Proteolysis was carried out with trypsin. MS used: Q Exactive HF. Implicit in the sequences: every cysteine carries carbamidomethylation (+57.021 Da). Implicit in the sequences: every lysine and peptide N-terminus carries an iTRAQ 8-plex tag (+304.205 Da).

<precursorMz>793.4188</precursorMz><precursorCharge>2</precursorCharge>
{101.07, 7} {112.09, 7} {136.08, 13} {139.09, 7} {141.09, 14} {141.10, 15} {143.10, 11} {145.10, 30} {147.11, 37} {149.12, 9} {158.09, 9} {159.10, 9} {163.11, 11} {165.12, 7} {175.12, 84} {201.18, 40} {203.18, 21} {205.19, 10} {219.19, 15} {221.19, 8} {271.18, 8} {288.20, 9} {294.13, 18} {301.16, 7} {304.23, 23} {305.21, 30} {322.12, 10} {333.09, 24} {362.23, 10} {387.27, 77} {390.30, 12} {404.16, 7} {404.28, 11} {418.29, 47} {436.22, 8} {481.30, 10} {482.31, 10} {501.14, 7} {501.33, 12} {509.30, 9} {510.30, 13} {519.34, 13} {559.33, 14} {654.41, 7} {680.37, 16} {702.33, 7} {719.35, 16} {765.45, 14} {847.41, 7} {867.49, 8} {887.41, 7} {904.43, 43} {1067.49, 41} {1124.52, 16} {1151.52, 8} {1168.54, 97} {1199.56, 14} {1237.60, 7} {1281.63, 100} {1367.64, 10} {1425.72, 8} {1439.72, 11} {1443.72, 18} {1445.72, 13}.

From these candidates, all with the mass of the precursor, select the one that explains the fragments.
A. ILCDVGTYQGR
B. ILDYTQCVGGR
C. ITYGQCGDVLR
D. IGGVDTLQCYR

Candidate C.

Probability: 99%
What each peak is:
mz,ion
101.07,imm Q
112.09,imm R-17
136.08,imm Y
158.09,y1-17
175.12,y1
271.18,y2-17
288.20,y2
333.09,int. CGD
387.27,y3
390.30,a1
418.29,b1
654.41,a3
702.33,y6-17
719.35,y6
847.41,y7
867.49,b5
887.41,y8-17
904.43,y8
1067.49,y9
1151.52,y10-17
1168.54,y10
1199.56,b8